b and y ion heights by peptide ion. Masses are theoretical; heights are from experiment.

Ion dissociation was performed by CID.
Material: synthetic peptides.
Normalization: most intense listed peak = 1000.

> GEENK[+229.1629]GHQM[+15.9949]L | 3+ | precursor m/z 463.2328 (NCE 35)
```
1. m/z 187.071 I 130 "b2"
2. m/z 279.137 I 30 "y2"
3. m/z 301.142 I 10 "y5++"
4. m/z 316.114 I 40 "b3"
5. m/z 394.211 I 260 "b5++"
6. m/z 407.196 I 70 "y3"
7. m/z 422.722 I 20 "b6++"
8. m/z 430.157 I 110 "b4"
9. m/z 479.771 I 150 "y6++"
10. m/z 491.251 I 130 "b7++"
11. m/z 536.792 I 460 "y7++"
12. m/z 544.255 I 40 "y4"
13. m/z 555.281 I 50 "b8++"
14. m/z 601.276 I 1000 "y5"
15. m/z 628.798 I 330 "b9++"
16. m/z 787.415 I 30 "b5"
```

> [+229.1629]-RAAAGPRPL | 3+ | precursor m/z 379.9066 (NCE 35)
```
1. m/z 193.639 I 370 "b1++"
2. m/z 229.155 I 1000 "y2"
3. m/z 241.658 I 333 "y4++"
4. m/z 264.676 I 185 "b3++"
5. m/z 270.169 I 148 "y5++"
6. m/z 300.195 I 222 "b4++"
7. m/z 305.687 I 74 "y6++"
8. m/z 328.706 I 778 "b5++"
9. m/z 385.256 I 333 "y3"
10. m/z 386.271 I 148 "b1"
11. m/z 455.283 I 481 "b7++"
12. m/z 482.309 I 667 "y4"
13. m/z 503.809 I 37 "b8++"
14. m/z 539.330 I 852 "y5"
15. m/z 599.383 I 37 "b4"
16. m/z 610.367 I 370 "y6"
17. m/z 681.404 I 148 "y7"
18. m/z 752.441 I 111 "y8"
19. m/z 753.457 I 37 "b6"
```

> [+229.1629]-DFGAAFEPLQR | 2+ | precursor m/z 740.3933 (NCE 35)
```
1. m/z 303.178 I 20 "y2"
2. m/z 345.197 I 220 "b1"
3. m/z 416.262 I 10 "y3"
4. m/z 492.266 I 90 "b2"
5. m/z 494.764 I 10 "y9++"
6. m/z 513.314 I 900 "y4"
7. m/z 549.287 I 80 "b3"
8. m/z 620.324 I 200 "b4"
9. m/z 642.357 I 70 "y5"
10. m/z 691.361 I 330 "b5"
11. m/z 789.425 I 100 "y6"
12. m/z 838.430 I 570 "b6"
13. m/z 860.462 I 130 "y7"
14. m/z 931.500 I 70 "y8"
15. m/z 967.472 I 1000 "b7"
16. m/z 988.521 I 150 "y9"
17. m/z 1064.525 I 20 "b8"
18. m/z 1135.589 I 220 "y10"
19. m/z 1177.609 I 50 "b9"
20. m/z 1305.668 I 70 "b10"
```

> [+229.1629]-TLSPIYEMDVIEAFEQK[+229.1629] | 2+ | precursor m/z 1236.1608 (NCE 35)
```
1. m/z 376.276 I 90 "y1"
2. m/z 444.302 I 270 "b2"
3. m/z 504.334 I 340 "y2"
4. m/z 531.334 I 610 "b3"
5. m/z 628.387 I 30 "b4"
6. m/z 633.377 I 260 "y3"
7. m/z 741.471 I 420 "b5"
8. m/z 780.445 I 390 "y4"
9. m/z 851.482 I 630 "y5"
10. m/z 904.534 I 330 "b6"
11. m/z 980.525 I 650 "y6"
12. m/z 1033.577 I 600 "b7"
13. m/z 1093.609 I 740 "y7"
14. m/z 1164.617 I 270 "b8"
15. m/z 1192.677 I 1000 "y8"
16. m/z 1279.644 I 1000 "b9"
17. m/z 1307.704 I 380 "y9"
18. m/z 1378.713 I 500 "b10"
19. m/z 1438.745 I 500 "y10"
20. m/z 1491.797 I 400 "b11"
21. m/z 1567.787 I 360 "y11"
22. m/z 1620.839 I 390 "b12"
23. m/z 1691.876 I 200 "b13"
24. m/z 1730.851 I 420 "y12"
25. m/z 1838.945 I 130 "b14"
26. m/z 1843.935 I 50 "y13"
27. m/z 1940.988 I 760 "y14"
28. m/z 1967.987 I 160 "b15"
```